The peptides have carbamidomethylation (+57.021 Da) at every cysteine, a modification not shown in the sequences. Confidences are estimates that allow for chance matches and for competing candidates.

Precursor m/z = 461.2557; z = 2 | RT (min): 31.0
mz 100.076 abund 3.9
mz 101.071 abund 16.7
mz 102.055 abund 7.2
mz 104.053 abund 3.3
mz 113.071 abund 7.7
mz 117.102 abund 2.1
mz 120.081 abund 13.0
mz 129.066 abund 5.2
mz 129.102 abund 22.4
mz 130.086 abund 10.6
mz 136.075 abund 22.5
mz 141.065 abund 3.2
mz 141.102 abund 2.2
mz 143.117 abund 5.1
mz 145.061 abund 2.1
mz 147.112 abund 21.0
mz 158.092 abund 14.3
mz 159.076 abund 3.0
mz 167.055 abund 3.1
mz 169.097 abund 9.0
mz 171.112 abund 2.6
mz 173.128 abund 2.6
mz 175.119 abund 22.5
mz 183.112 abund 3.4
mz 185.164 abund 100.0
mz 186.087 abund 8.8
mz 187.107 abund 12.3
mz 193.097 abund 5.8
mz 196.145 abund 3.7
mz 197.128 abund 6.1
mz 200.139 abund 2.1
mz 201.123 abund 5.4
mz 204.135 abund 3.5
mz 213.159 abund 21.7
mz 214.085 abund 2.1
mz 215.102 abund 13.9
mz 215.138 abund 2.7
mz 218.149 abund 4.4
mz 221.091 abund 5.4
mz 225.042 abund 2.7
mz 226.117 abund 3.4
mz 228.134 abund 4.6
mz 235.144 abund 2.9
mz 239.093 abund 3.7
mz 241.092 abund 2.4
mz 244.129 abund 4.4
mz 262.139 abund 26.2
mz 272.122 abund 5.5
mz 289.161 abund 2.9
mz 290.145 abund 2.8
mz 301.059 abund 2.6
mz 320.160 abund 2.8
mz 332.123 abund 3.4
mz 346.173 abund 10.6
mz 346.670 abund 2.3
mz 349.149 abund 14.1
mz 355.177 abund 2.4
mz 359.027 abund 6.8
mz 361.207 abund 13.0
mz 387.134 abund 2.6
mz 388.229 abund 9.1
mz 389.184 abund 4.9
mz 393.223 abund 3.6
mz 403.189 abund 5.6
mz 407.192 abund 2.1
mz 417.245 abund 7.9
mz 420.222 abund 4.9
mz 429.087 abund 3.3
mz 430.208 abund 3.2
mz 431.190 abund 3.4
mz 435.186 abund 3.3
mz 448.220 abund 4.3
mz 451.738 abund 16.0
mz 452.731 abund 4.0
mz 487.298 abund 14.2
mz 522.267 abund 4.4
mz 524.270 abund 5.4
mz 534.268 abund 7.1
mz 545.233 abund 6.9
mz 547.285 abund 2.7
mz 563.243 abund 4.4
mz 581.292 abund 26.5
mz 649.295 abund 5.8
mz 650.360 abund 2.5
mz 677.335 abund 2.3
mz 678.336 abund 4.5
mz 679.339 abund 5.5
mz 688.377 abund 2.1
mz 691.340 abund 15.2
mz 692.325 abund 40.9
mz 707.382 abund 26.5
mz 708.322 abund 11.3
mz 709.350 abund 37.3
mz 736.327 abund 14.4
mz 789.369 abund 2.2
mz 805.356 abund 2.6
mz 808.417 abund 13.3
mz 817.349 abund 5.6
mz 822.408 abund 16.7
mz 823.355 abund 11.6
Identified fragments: y(1) +K (147.112), y(2) +D (262.139), y(3) +V (361.207), y(4) +Y (524.270), y(5) +G (581.292), y(6) +Q (709.350), y(6)^2 (355.177), y(7) +V (808.417), b(2) +LV (213.159), y(1)-H2O (129.102), y(1)-NH3 (130.086), y(2)-H2O (244.129), y(6)-H2O (691.340), y(6)-NH3 (692.325), y(6)-H2O^2 (346.173), a(2) (185.164), int QG-CO (158.092), int QG (186.087), int VD-CO (187.107), int GY-CO (193.097), int VQ-CO (200.139), int VD (215.102), int GY (221.091), int VQ (228.134), int GYV (320.160), int QGY (349.149), int GYVD (435.186), int VQGY (448.220), Q immonium (101.071), Y immonium (136.075)
Sequence: LVQGYVDK [0.99]
PTMs: none
Matched intensity: 56%
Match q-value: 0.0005
Source protein: C3H1-type domain-containing protein (Mp_1g05400, A0AAF6ALS9)
Location: 1104-1111
Organism: Marchantia polymorpha

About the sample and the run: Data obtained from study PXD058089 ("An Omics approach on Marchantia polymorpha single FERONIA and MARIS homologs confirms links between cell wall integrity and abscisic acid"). The biological material was derived from Marchantia polymorpha. Digestion: trypsin. Spectra were acquired by HCD fragmentation; the instrument was Q Exactive Plus.